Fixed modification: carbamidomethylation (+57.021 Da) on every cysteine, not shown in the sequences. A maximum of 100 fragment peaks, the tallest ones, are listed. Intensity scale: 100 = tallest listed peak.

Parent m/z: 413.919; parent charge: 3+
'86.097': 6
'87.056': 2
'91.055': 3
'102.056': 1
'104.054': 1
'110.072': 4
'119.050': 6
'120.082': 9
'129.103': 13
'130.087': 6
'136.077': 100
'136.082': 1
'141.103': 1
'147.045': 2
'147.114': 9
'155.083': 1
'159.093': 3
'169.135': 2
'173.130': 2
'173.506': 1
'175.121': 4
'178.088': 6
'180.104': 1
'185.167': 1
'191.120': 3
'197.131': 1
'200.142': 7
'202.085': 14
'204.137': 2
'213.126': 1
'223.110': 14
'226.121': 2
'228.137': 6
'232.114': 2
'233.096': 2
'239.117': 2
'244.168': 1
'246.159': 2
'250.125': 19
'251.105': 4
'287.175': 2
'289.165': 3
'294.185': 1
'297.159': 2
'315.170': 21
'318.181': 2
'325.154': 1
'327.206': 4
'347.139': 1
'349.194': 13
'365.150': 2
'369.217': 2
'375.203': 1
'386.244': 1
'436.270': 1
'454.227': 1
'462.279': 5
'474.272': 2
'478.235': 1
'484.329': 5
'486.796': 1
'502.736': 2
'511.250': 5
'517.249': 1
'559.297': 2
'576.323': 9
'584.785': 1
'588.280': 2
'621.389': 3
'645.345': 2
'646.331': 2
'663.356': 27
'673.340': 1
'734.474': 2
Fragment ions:
175.12	y1 +R
484.33	y4 +PLV
621.39	y5 +H
734.47	y6 +I
436.27	y7(2+) +H
486.80	y8(2+) +T
369.22	b4
141.10	a2
86.10	imm L/I
110.07	imm H
Best candidate: APVTHIHPLVR 0.90
Modified residues: none | Calculated mass: 1238.7248 Da | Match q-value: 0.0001 | From protein: Alpha-ketoglutarate-dependent sulfonate dioxygenase (JLP1, Q12358) | Protein positions: 291-301 | Measured neutral mass: 1238.735 Da

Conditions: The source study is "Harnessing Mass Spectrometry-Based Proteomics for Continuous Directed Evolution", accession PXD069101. Species of origin: Saccharomyces cerevisiae. Recorded for this sample: method: nano C18 LC, Orbitrap Fusion DDA, label-free. The peptides result from digestion with trypsin. Fragmentation was done with HCD.